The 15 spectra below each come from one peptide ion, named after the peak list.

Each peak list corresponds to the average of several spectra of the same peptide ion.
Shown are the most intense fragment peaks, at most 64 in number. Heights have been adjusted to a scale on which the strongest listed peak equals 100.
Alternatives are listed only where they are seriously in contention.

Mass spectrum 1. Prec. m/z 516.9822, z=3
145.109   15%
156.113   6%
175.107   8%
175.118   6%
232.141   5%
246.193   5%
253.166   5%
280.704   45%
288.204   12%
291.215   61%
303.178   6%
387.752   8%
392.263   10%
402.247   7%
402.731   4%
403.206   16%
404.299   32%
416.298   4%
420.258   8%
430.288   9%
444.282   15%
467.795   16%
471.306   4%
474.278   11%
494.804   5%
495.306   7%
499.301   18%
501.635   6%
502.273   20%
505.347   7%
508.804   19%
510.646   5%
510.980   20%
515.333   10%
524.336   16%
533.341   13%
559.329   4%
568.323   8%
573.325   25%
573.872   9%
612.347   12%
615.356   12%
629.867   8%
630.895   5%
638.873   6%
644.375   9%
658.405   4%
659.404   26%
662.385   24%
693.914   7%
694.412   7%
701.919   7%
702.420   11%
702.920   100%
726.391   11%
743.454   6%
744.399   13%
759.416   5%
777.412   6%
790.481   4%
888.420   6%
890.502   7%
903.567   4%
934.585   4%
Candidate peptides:
1. (itraq4)-SGNVLK(itraq4)EEIK(itraq4) - firm, 99%
PTMs: an iTRAQ 4-plex tag on the N-terminus, an iTRAQ 4-plex tag on K6 and an iTRAQ 4-plex tag on K10; Order not fixed by the main ion series: none
Peak annotations: y1 at 291.215, y2 at 404.299, y9^2+ at 659.404, b8^2+ at 573.325, y4 at 662.385, b4 at 502.273, precursor-H2O^3+ at 510.980, b7^2+ at 508.804, b3 at 403.206, y6^2+ at 524.336, y5^2+ at 467.795, b6^2+ at 444.282, tag ion at 145.109, y3 at 533.341, b5 at 615.356, a4 at 474.278, y3-H2O at 515.333, y4-H2O at 644.375, y7^2+ at 573.872, b9^2+ at 629.867, K(itraq4)E internal at 402.247, b1 at 232.141, y8^2+ at 630.895, y5 at 934.585

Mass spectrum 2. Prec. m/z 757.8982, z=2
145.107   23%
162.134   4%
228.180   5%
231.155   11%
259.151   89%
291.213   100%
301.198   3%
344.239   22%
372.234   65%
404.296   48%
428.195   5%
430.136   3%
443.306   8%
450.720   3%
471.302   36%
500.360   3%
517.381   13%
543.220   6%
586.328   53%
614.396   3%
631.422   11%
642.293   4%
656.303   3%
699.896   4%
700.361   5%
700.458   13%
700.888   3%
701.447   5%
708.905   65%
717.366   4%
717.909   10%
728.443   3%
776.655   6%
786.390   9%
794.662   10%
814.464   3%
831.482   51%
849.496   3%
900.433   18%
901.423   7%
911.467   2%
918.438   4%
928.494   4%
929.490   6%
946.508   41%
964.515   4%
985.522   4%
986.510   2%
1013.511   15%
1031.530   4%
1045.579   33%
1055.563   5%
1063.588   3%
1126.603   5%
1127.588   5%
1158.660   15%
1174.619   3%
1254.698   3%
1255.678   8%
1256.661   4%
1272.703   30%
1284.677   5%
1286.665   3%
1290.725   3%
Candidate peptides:
1. (itraq4)-NIVDMS(ph)NLIK(itraq4) - firm, 99%
PTMs: an iTRAQ 4-plex tag on the N-terminus, phosphorylation on S6 and an iTRAQ 4-plex tag on K10; Order not fixed by the main ion series: none
Peak annotations: y1 at 291.213, b1 at 259.151, b2 at 372.234, precursor-H3PO4^2+ at 708.905, b4 at 586.328, y6-H3PO4 at 831.482, y2 at 404.296, y7-H3PO4 at 946.508, b3 at 471.302, y8-H3PO4 at 1045.579, tag ion at 145.107, a2 at 344.239, b7-H3PO4 at 900.433, b8-H3PO4 at 1013.511, y9-H3PO4 at 1158.660, y3 at 517.381, a1 at 231.155, y4 at 631.422, b6-H3PO4 at 786.390, a3 at 443.306, b7-H3PO4 iso1 at 901.423, b9-H3PO4 at 1126.603, b9-H3PO4 iso1 at 1127.588, b5 at 717.366, y4-NH3 at 614.396

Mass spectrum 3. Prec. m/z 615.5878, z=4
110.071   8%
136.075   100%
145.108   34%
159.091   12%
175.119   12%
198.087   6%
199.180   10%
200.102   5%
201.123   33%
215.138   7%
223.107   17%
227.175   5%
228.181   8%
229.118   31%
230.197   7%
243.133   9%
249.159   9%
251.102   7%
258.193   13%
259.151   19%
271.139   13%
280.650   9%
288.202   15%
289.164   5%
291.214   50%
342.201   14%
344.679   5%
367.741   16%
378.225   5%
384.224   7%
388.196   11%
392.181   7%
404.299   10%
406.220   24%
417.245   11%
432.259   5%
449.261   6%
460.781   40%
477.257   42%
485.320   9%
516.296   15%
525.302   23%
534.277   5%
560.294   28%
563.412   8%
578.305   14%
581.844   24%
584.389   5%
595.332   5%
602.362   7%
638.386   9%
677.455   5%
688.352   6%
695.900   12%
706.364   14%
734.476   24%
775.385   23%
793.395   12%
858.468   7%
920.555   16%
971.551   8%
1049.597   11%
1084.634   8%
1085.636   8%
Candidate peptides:
1. (itraq4)-NFATQSYIDIIEWGNK(itraq4)K(itraq4) - firm, 99%
PTMs: an iTRAQ 4-plex tag on the N-terminus, an iTRAQ 4-plex tag on K16 and an iTRAQ 4-plex tag on K17; Order not fixed by the main ion series: Y7-I8
Peak annotations: Imm-Y at 136.075, y1 at 291.214, b3 at 477.257, y5^2+ at 460.781, tag ion at 145.108, ID-CO internal at 201.123, ID internal at 229.118, b4-H2O at 560.294, b2 at 406.220, y7^2+ at 581.844, y4 at 734.476, b6-H2O at 775.385, y6^2+ at 525.302, b1 at 259.151, SY-CO internal at 223.107, y4^2+ at 367.741, y5 at 920.555, y6-H2O^2+ at 516.296, b4 at 578.305, IDI internal at 342.201, b5 at 706.364, b6 at 793.395, Imm-W at 159.091, y9^2+ at 695.900, y6 at 1049.597, II-CO internal at 199.180, IE internal at 243.133, y8^2+ at 638.386, y2 at 563.412, SY internal at 251.102, IE-CO internal at 215.138, YID internal at 392.181, b5-H2O at 688.352, a3 at 449.261, II internal at 227.175, y3 at 677.455, a2 at 378.225

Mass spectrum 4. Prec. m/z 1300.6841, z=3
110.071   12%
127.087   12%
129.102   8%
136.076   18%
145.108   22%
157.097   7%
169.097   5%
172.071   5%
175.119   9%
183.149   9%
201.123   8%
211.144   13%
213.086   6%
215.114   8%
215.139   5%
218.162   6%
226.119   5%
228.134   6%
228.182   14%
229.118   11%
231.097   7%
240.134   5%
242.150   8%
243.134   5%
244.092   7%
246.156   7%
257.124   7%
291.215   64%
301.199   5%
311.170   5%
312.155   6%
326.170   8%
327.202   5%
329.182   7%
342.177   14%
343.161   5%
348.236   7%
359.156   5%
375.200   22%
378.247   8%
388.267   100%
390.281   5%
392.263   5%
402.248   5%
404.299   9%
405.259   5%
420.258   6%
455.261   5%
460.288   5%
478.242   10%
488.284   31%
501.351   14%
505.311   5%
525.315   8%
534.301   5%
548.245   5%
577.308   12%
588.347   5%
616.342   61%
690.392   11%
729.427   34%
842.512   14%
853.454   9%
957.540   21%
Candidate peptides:
1. (itraq4)-TELQLIDITEDGFVSLLYDNGDTK(itraq4)DDLSLPK(itraq4) - good, 90%
PTMs: an iTRAQ 4-plex tag on the N-terminus, an iTRAQ 4-plex tag on K24 and an iTRAQ 4-plex tag on K31; Order not fixed by the main ion series: I8-Y18, D19-S28
Peak annotations: y2 at 388.267, y1 at 291.215, b4 at 616.342, b5 at 729.427, b3 at 488.284, b2 at 375.200, tag ion at 145.108, b7 at 957.540, Imm-Y at 136.076, y3 at 501.351, b6 at 842.512, LP internal at 211.144, ID internal at 229.118, y13^2+ at 853.454, LP-CO internal at 183.149, SL internal at 201.123, LQ internal at 242.150, b1 at 246.156, TE internal at 231.097, a1 at 218.162, TE-H2O internal at 213.086, a3 at 460.288, NG internal at 172.071, IT internal at 215.139, EL internal at 243.134, a4 at 588.347

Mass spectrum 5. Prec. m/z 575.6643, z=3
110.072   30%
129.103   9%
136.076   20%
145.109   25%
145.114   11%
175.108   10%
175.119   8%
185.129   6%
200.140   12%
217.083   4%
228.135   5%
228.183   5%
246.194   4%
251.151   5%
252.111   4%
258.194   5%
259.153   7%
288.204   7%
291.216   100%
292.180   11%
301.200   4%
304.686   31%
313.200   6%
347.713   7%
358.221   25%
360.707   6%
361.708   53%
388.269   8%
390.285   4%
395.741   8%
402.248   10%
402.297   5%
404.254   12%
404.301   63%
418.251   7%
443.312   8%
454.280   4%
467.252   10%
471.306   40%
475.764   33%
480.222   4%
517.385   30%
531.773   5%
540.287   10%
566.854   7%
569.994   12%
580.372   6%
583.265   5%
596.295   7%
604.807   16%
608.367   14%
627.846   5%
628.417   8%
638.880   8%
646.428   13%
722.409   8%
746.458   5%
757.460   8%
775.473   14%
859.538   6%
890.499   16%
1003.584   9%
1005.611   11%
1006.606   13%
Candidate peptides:
1. (itraq4)-NVIHNLDEEILK(itraq4) - firm, 99%
PTMs: an iTRAQ 4-plex tag on the N-terminus and an iTRAQ 4-plex tag on K12; Order not fixed by the main ion series: none
Peak annotations: y1 at 291.216, y2 at 404.301, b5^2+ at 361.708, b3 at 471.306, b7^2+ at 475.764, b4^2+ at 304.686, y3 at 517.385, Imm-H at 110.072, tag ion at 145.109, b2 at 358.221, y6 at 890.499, b9^2+ at 604.807, y5 at 775.473, b4 at 608.367, y4 at 646.428, NL-CO internal at 200.140, precursor-NH3^3+ at 569.994, b8^2+ at 540.287, b7-NH3^2+ at 467.252, y7 at 1003.584, y5-H2O at 757.460, a3 at 443.312, y4-H2O at 628.417, b5 at 722.409, b1 at 259.153, b6^2+ at 418.251, b9-NH3^2+ at 596.295, a4 at 580.372, IH internal at 251.151, NL internal at 228.135, y9^2+ at 627.846, b8-NH3^2+ at 531.773, b3-NH3 at 454.280, HNLD internal at 480.222, HN internal at 252.111

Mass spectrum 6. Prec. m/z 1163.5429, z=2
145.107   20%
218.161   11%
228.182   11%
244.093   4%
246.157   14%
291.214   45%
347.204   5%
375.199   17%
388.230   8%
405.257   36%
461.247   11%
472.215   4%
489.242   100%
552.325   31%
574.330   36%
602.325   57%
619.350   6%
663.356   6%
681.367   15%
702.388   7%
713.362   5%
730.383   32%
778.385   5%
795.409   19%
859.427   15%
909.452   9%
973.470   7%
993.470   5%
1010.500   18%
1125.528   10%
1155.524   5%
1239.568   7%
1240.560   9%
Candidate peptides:
1. (itraq4)-TENIQENNNDTNNEFNK(itraq4) - firm, 99%
PTMs: an iTRAQ 4-plex tag on the N-terminus and an iTRAQ 4-plex tag on K17; Order not fixed by the main ion series: none
Peak annotations: b3 at 489.242, b4 at 602.325, y1 at 291.214, y2 at 405.257, a4 at 574.330, b5 at 730.383, y3 at 552.325, tag ion at 145.107, y5 at 795.409, y7 at 1010.500, b2 at 375.199, b6 at 859.427, y4 at 681.367, b1 at 246.157, a3 at 461.247, a1 at 218.161, y8 at 1125.528, y6 at 909.452, y9 iso1 at 1240.560, y2-NH3 at 388.230, y9 at 1239.568, a5 at 702.388, b7 at 973.470, y4-H2O at 663.356, a2 at 347.204, y5-NH3 at 778.385, b5-NH3 at 713.362, y7-NH3 at 993.470, b3-NH3 at 472.215, EN internal at 244.093

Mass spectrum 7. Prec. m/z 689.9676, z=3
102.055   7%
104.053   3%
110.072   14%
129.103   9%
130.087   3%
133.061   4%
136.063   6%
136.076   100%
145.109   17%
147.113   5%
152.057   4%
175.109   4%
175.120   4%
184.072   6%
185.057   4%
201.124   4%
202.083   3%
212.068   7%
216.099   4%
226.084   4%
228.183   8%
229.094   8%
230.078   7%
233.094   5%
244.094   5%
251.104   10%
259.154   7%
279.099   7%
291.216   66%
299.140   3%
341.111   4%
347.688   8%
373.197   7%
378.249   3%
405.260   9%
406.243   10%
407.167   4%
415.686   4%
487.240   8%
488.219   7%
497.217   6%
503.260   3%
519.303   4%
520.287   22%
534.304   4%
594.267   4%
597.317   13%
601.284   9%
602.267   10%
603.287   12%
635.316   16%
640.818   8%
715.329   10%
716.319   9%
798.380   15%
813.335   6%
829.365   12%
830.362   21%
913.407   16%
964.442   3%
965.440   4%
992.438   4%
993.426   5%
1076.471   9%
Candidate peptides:
1. (itraq4)-NNNNNNYYDYDNDK(itraq4) - firm, 99%
PTMs: an iTRAQ 4-plex tag on the N-terminus and an iTRAQ 4-plex tag on K14; Order not fixed by the main ion series: none
Peak annotations: Imm-Y at 136.076, y1 at 291.216, y3 at 520.287, tag ion at 145.109, y4 at 635.316, y6 at 913.407, y5 at 798.380, b6 at 829.365, y2 at 406.243, YD-CO internal at 251.104, b5 at 715.329, y7 at 1076.471, b4 at 601.284, b3 at 487.240, NN internal at 229.094, b1 at 259.154, YD internal at 279.099, DN internal at 230.078, b2 at 373.197, b7 iso1 at 993.426, b7 at 992.438, a7 iso1 at 965.440, a7 at 964.442, DN-CO internal at 202.083, y3-NH3 at 503.260

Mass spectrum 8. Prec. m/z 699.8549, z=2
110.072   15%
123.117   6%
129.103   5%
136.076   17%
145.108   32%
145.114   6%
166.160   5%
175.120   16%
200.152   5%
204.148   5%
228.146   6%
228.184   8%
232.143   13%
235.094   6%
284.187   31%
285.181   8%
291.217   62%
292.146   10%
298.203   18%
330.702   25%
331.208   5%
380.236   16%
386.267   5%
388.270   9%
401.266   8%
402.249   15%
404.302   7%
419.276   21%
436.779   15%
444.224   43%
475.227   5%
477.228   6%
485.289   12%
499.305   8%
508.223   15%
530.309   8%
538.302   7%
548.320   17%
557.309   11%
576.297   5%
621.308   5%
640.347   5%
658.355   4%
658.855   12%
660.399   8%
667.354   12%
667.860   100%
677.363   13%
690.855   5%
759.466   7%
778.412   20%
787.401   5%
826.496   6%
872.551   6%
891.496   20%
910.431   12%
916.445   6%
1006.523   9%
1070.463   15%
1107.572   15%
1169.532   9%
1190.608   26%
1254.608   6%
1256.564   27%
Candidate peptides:
1. (itraq4)-M(ox)TDLTEEQK(itraq4) - firm, 99%
PTMs: an iTRAQ 4-plex tag on the N-terminus, oxidation on M1 and an iTRAQ 4-plex tag on K9; Order not fixed by the main ion series: none
Peak annotations: precursor-CH4SO^2+ at 667.860, y1 at 291.217, b3-CH4SO at 444.224, tag ion at 145.108, y2 at 419.276, y6 at 891.496, y5 at 778.412, y3 at 548.320, y8 at 1107.572, y2-NH3 at 402.249, b3 at 508.223, y4 at 677.363, b4-CH4SO at 557.309, b1 at 292.146, y7 at 1006.523, y2-H2O at 401.266, y3-H2O at 530.309, b7-CH4SO at 916.445, b6-CH4SO at 787.401, precursor-H2O^2+ at 690.855, b4 at 621.308, b5-CH4SO at 658.355

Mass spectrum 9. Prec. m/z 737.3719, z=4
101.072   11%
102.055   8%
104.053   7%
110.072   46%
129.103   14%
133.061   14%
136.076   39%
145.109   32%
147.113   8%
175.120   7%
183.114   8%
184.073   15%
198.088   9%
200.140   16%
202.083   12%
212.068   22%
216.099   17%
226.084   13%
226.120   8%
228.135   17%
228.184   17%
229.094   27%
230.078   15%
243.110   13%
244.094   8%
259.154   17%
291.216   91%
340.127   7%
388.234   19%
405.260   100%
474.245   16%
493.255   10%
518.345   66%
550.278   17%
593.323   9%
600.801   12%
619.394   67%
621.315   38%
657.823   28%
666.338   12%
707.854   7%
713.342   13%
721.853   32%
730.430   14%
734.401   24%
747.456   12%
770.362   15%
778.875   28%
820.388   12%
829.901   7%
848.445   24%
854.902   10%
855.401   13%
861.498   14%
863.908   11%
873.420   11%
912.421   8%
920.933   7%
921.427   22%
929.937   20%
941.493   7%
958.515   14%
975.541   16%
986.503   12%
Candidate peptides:
1. (itraq4)-NTNFINHNTNQNTSNINNQTLNK(itraq4) - firm, 99%
PTMs: an iTRAQ 4-plex tag on the N-terminus and an iTRAQ 4-plex tag on K23; Order not fixed by the main ion series: T2-N3, T13-N15
Peak annotations: y2 at 405.260, y1 at 291.216, y4 at 619.394, y3 at 518.345, Imm-H at 110.072, b4 at 621.315, tag ion at 145.109, b11^2+ at 721.853, b12^2+ at 778.875, b10^2+ at 657.823, NN internal at 229.094, b5 at 734.401, b6 at 848.445, b15-NH3^2+ at 921.427, b15^2+ at 929.937, y2-NH3 at 388.234, TN internal at 216.099, b8^2+ at 550.278, b1 at 259.154, IN internal at 228.135, b3 at 474.245, IN-CO internal at 200.140, y7 at 975.541, SN-H2O internal at 184.073, b12-NH3^2+ at 770.362, y5-NH3 at 730.430, y6 at 861.498, y7-NH3 at 958.515, NQ internal at 243.110, b11-NH3^2+ at 713.342, SN internal at 202.083, b13-H2O^2+ at 820.388, b9^2+ at 600.801, y5 at 747.456, Imm-Q at 101.072, b14-H2O^2+ at 863.908, b7^2+ at 493.255, TN-H2O internal at 198.088, y9-NH3^2+ at 593.323, b15-H2O^2+ at 920.933

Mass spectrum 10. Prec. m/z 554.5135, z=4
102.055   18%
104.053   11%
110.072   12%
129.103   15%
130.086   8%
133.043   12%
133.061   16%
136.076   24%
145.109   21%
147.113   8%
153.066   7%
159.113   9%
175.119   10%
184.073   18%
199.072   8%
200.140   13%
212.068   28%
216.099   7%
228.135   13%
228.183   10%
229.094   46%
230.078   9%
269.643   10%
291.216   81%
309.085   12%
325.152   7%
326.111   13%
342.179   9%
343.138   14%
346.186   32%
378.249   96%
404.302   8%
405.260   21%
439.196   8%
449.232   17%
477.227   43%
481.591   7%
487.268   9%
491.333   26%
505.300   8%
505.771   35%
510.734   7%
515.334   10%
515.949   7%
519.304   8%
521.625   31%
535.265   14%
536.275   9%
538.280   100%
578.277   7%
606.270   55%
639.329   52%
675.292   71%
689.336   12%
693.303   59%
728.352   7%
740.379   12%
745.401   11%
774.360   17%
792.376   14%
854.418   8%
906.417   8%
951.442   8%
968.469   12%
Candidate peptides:
1. (itraq4)-SNMESVNNNINNTTC(cam)SK(itraq4) - firm, 99%
PTMs: an iTRAQ 4-plex tag on the N-terminus, carbamidomethylation on C15 and an iTRAQ 4-plex tag on K17; Order not fixed by the main ion series: S1-N2, N8-I10
Peak annotations: y3 at 538.280, y2 at 378.249, y1 at 291.216, b5-H2O at 675.292, b5 at 693.303, b4 at 606.270, y4 at 639.329, NN internal at 229.094, b3 at 477.227, b2 at 346.186, tag ion at 145.109, Imm-E at 102.055, b6-H2O at 774.360, a3 at 449.232, b6 at 792.376, NNN internal at 343.138, NI-CO internal at 200.140, NI internal at 228.135, y5 at 740.379, y7 at 968.469, Imm-C(cam) at 133.043, Imm-M at 104.053, y3^2+ at 269.643, NNI internal at 342.179, b7 at 906.417, y7-NH3 at 951.442, y6 at 854.418, a4 at 578.277, NT internal at 216.099

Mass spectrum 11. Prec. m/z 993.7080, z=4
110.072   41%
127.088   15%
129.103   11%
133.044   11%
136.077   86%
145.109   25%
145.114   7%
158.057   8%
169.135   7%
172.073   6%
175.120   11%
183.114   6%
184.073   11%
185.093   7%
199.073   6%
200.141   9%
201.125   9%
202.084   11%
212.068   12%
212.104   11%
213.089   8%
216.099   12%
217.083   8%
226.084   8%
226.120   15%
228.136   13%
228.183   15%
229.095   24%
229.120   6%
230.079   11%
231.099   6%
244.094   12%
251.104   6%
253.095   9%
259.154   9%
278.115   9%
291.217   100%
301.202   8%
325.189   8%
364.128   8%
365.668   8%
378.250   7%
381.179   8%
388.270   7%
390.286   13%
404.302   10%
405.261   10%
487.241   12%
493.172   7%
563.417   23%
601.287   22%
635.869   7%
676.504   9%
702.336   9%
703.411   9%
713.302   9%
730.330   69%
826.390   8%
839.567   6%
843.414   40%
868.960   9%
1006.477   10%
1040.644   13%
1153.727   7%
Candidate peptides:
1. (itraq4)-NNNNEIYSDTC(cam)SNNNFYNDEHDISNYLK(itraq4)K(itraq4) - good, 90%
PTMs: an iTRAQ 4-plex tag on the N-terminus, carbamidomethylation on C11, an iTRAQ 4-plex tag on K28 and an iTRAQ 4-plex tag on K29; Order not fixed by the main ion series: S8-E20, H21-D22, S24-N25
Peak annotations: y1 at 291.217, Imm-Y at 136.077, b5 at 730.330, Imm-H at 110.072, b6 at 843.414, tag ion at 145.109, NN internal at 229.095, y2 at 563.417, b4 at 601.287, y6 at 1040.644, NE-CO internal at 216.099, NE internal at 244.094, b3 at 487.241, SN internal at 202.084, Imm-C(cam) at 133.044, ND internal at 230.079, SN-H2O internal at 184.073, b7 at 1006.477, y9^2+ at 703.411, b5-NH3 at 713.302, b1 at 259.154, HD internal at 253.095, a5 at 702.336, IS internal at 201.125, y3 at 676.504, YN internal at 278.115, DT internal at 217.083, b6-NH3 at 826.390, NE-H2O internal at 226.084, y7 at 1153.727, DT-H2O internal at 199.073, DI internal at 229.120, y4 at 839.567, IS-H2O internal at 183.114, YS internal at 251.104

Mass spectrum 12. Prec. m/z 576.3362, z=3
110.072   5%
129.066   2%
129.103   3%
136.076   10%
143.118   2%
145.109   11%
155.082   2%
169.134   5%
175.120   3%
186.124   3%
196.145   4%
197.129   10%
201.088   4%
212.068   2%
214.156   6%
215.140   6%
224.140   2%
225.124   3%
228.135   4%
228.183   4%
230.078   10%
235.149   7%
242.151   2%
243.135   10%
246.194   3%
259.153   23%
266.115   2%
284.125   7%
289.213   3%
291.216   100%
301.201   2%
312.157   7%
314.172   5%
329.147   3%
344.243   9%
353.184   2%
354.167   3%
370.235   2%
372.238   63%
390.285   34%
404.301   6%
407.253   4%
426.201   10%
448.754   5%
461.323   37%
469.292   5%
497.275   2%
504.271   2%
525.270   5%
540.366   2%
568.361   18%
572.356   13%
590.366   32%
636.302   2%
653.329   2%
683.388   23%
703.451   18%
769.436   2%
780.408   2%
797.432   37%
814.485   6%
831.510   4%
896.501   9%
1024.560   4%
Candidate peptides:
1. (itraq4)-NIPVDNVQIEAVK(itraq4) - firm, 99%
PTMs: an iTRAQ 4-plex tag on the N-terminus and an iTRAQ 4-plex tag on K13; Order not fixed by the main ion series: none
Peak annotations: y1 at 291.216, b2 at 372.238, b6 at 797.432, y3 at 461.323, y2 at 390.285, y4 at 590.366, b5 at 683.388, b1 at 259.153, y5 at 703.451, b4 at 568.361, y4-H2O at 572.356, tag ion at 145.109, PVDN internal at 426.201, PV internal at 197.129, IE internal at 243.135, DN internal at 230.078, b7 at 896.501, a2 at 344.243, PVD internal at 312.157, y6-NH3 at 814.485, QI-CO internal at 214.156, IE-CO internal at 215.140, PVDNV internal at 525.270, PV-CO internal at 169.134, b3 at 469.292, IEA internal at 314.172, y6-H2O^2+ at 407.253, y6 at 831.510, VQ internal at 228.135, b8 at 1024.560, EA internal at 201.088, VDN internal at 329.147, IE-H2O internal at 225.124, a6 at 769.436, a4 at 540.366, PVDNVQ internal at 653.329, QI internal at 242.151, b6-NH3 at 780.408

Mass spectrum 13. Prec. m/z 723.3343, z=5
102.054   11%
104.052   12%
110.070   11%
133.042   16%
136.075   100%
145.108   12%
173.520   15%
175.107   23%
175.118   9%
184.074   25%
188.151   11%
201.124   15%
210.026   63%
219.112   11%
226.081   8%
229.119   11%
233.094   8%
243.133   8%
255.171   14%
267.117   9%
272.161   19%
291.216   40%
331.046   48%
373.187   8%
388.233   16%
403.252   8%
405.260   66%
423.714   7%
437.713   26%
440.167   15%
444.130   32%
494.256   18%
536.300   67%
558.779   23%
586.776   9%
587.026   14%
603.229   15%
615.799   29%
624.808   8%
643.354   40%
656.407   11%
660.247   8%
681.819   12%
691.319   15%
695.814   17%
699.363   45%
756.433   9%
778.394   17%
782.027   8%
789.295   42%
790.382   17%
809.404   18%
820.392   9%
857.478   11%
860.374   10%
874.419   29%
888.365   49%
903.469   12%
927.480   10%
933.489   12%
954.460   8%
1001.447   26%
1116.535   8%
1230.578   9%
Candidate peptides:
1. (itraq4)-REEWEIENC(cam)PS(ph)EEK(itraq4)QEMIDIYMNK(itraq4) - good, 90%
PTMs: an iTRAQ 4-plex tag on the N-terminus, carbamidomethylation on C9, phosphorylation on S11, an iTRAQ 4-plex tag on K14 and an iTRAQ 4-plex tag on K24; Order not fixed by the main ion series: R1-E5, P10-I18, D19-I20
Peak annotations: Imm-Y at 136.075, y3 at 536.300, y2 at 405.260, y4 at 699.363, y1 at 291.216, b5 at 874.419, b8^2+ at 615.799, b5^2+ at 437.713, b7^2+ at 558.779, b6^2+ at 494.256, b9^2+ at 695.814, Imm-C(cam) at 133.042, y2-NH3 at 388.233, Imm-M at 104.052, tag ion at 145.108, Imm-E at 102.054, y6 at 927.480

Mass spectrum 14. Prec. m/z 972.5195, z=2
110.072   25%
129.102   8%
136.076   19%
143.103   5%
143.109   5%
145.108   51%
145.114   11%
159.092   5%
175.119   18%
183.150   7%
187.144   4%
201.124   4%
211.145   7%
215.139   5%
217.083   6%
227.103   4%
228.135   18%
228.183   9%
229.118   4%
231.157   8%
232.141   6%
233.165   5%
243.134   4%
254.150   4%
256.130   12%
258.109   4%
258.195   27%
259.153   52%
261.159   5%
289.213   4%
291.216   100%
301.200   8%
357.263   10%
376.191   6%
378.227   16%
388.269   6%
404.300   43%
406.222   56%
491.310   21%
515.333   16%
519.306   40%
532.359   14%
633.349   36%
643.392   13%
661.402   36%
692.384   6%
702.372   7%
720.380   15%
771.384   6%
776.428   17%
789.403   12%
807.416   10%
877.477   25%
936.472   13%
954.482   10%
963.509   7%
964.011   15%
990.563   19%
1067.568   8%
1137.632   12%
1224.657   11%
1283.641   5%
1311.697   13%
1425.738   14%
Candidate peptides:
1. (itraq4)-NFLNSSFLTDEQIK(itraq4) - firm, 99%
PTMs: an iTRAQ 4-plex tag on the N-terminus and an iTRAQ 4-plex tag on K14; Order not fixed by the main ion series: none
Peak annotations: y1 at 291.216, b2 at 406.222, b1 at 259.153, tag ion at 145.108, y2 at 404.300, b3 at 519.306, b4 at 633.349, y4 at 661.402, y6 at 877.477, a3 at 491.310, y7 at 990.563, LN internal at 228.135, y5 at 776.428, y3-NH3 at 515.333, a2 at 378.227, precursor-NH3^2+ at 964.011, b5 at 720.380, y11 at 1425.738, y3 at 532.359, y4-H2O at 643.392, y10 at 1311.697, b7-H2O at 936.472, b6-H2O at 789.403, y8 at 1137.632, y9 at 1224.657, b6 at 807.416, b7 at 954.482, b8 at 1067.568, a1 at 231.157, b5-H2O at 702.372, precursor-H2O^2+ at 963.509, TD internal at 217.083, a5 at 692.384, FL-CO internal at 233.165, b10 at 1283.641, LT internal at 215.139, FL internal at 261.159, EQ internal at 258.109, LT-CO internal at 187.144

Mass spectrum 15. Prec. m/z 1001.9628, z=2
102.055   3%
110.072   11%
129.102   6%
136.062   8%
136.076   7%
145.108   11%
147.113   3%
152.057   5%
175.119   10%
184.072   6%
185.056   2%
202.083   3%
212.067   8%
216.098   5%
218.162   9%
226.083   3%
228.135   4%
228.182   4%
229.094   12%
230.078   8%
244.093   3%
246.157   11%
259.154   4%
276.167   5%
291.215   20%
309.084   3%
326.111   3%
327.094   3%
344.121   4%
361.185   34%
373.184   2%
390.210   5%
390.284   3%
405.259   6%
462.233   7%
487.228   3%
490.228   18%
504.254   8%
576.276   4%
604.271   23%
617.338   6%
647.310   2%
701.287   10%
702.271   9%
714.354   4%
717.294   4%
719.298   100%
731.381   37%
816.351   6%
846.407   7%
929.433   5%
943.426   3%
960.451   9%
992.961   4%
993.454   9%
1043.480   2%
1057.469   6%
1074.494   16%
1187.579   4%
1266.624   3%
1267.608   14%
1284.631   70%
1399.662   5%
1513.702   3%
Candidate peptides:
1. (itraq4)-TDENDPINNDNLNNTR - firm, 99%
PTMs: an iTRAQ 4-plex tag on the N-terminus; Order not fixed by the main ion series: none
Peak annotations: b5 at 719.298, y11 at 1284.631, y6 at 731.381, b2 at 361.185, b4 at 604.271, b3 at 490.228, y9 at 1074.494, y11-NH3 at 1267.608, NN internal at 229.094, tag ion at 145.108, b1 at 246.157, y1 at 175.119, b5-H2O at 701.287, y8 at 960.451, precursor-NH3^2+ at 993.454, b5-NH3 at 702.271, a1 at 218.162, y4 at 504.254, ND internal at 230.078, y7 at 846.407, a3 at 462.233, y9-NH3 at 1057.469, b6 at 816.351, y5 at 617.338, b7 at 929.433, y2 at 276.167, y3 at 390.210, y12 at 1399.662, NT internal at 216.098, NND internal at 344.121, IN internal at 228.135, y10 at 1187.579, precursor-H2O^2+ at 992.961, y6-NH3 at 714.354, a4 at 576.276, EN-H2O internal at 226.083, y13 at 1513.702, y4-NH3 at 487.228, EN internal at 244.093, ND-CO internal at 202.083, y8-NH3 at 943.426, y11-H2O at 1266.624, Imm-E at 102.055, y3-NH3 at 373.184, b8 at 1043.480

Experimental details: Source organism: Plasmodium falciparum. MS2 fragmentation method: HCD.